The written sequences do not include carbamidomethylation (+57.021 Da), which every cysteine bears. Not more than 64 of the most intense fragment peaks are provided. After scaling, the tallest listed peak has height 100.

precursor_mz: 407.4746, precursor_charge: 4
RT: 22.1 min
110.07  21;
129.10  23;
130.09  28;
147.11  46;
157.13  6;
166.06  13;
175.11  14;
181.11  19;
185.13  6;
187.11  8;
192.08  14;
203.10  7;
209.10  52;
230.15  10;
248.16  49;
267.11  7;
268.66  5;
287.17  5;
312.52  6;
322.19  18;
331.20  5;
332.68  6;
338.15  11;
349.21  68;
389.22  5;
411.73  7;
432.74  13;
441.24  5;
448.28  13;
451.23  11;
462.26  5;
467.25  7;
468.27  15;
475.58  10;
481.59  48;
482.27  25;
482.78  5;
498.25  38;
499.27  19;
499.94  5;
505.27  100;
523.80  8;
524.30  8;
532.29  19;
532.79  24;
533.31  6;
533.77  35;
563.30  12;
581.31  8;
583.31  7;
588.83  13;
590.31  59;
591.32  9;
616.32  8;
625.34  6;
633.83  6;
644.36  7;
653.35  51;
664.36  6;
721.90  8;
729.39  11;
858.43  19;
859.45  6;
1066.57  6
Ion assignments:
* 110.07 = immonium H
* 129.10 = y1-H2O
* 130.09 = y1-NH3
* 147.11 = y1
* 157.13 = a2
* 175.11 = y3++
* 181.11 = internal-AH-CO
* 185.13 = b2
* 187.11 = internal-SV
* 203.10 = internal-TT
* 209.10 = internal-AH
* 230.15 = y2-H2O
* 248.16 = y2
* 267.11 = internal-HE
* 322.19 = b3
* 331.20 = y3-H2O
* 332.68 = y6++
* 338.15 = internal-AHE
* 349.21 = y3
* 389.22 = b7++
* 432.74 = b8++
* 448.28 = y4
* 451.23 = b4
* 481.59 = y13+++
* 482.27 = b9++
* 505.27 = y14+++
* 523.80 = b10-H2O++
* 524.30 = b10-H2O++ 13C
* 532.29 = y10++
* 532.79 = b10++
* 563.30 = y5
* 581.31 = b11-H2O++
* 588.83 = y11++
* 590.31 = b11++
* 653.35 = y12++
* 664.36 = y6
Proposed peptide: IAHELGRSVTDVTTK 99%
Modified residues: none | Bond coverage: 13 of 14 | From protein: DnaJ homolog subfamily C member 1 (DNAJC1, Q96KC8) | Protein positions: 356-370 | Organism: Homo sapiens | Neutral mass: 1625.869 Da

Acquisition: The sample comes from Homo sapiens. Protease for the digest: trypsin. Fragmentation mode: HCD.